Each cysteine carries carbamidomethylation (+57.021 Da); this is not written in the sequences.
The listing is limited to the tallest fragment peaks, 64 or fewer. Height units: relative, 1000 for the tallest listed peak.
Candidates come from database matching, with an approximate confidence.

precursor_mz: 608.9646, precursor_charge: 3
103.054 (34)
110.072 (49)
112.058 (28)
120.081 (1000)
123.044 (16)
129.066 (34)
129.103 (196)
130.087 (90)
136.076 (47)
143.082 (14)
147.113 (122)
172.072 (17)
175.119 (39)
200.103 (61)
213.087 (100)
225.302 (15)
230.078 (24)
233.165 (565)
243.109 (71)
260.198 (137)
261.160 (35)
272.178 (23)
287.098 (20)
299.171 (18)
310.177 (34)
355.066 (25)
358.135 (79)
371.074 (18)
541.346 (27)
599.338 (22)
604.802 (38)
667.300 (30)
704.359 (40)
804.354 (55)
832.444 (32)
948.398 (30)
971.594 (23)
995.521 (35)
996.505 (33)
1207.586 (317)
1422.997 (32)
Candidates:
* FIAGNDPDYKNNSEIK (confidence 0.90)
PTMs: none | Calculated monoisotopic mass: 1823.8690 Da | Precursor mass error: +1.6 ppm | Share of listed intensity explained: 81% | Backbone bonds with an ion: 6 of 15 | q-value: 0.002 | Protein match: Glutathione peroxidase (TPE_0857, S5ZYX8) | Order not shown by the fragments: F1-I2, A3-D6, P7-D8, Y9-K10, N11-E14
Fragment ions: 120.081 imm. F; 129.066 internal AG; 129.103 y1-18; 130.087 y1-17; 136.076 imm. Y; 147.113 y1; 172.072 internal GN; 213.087 internal DP; 230.078 internal ND; 233.165 a2; 243.109 internal AGN; 260.198 y2; 261.160 b2; 287.098 internal GND; 358.135 internal AGND; 704.359 y6; 995.521 y8; 1207.586 y10

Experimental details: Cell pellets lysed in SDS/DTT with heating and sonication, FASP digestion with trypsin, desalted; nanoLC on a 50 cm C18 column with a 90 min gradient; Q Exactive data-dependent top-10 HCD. Recorded for this sample: organism: Treponema pedis; material: cell pellet. Proteins were cut into peptides with trypsin. Source instrument: Q Exactive.